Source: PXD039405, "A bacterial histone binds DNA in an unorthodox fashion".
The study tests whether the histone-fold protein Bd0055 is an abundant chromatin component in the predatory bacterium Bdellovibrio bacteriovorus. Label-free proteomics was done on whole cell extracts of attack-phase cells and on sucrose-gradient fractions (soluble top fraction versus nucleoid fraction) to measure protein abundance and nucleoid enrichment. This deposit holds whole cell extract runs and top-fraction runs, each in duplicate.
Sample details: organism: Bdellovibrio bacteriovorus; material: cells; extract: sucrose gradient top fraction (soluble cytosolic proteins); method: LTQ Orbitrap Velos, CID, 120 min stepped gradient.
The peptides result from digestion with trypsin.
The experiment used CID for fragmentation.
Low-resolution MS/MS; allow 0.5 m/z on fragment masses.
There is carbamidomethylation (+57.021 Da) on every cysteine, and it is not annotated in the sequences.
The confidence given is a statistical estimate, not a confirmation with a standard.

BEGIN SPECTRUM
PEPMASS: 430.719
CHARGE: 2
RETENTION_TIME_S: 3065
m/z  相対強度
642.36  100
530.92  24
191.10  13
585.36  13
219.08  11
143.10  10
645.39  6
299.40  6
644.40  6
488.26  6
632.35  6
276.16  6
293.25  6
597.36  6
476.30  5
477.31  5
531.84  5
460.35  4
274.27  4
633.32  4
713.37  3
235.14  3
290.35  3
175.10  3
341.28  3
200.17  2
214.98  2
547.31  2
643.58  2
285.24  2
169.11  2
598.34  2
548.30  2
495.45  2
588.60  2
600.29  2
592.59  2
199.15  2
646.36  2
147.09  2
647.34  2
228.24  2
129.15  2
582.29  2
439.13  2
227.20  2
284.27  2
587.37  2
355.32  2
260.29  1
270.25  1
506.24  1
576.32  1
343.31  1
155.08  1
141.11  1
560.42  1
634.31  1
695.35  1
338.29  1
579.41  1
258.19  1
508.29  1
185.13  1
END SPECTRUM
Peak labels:
175.10 → y_1
274.27 → y_2
585.36 → y_5
293.25 → y_5(2+)
642.36 → y_6
219.08 → b_2
276.16 → b_3
191.10 → a_2
Best hit: SMGPDVVR [0.95]
Mods: none | Formula: C35H61N11O12S | Calculated monoisotopic mass: 859.4222 Da | Matched intensity: 48% | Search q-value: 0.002 | Protein: Adventurous gliding motility protein U (B9G79_11430, A0A1Z3N9J3) | Observed mass: 859.423 Da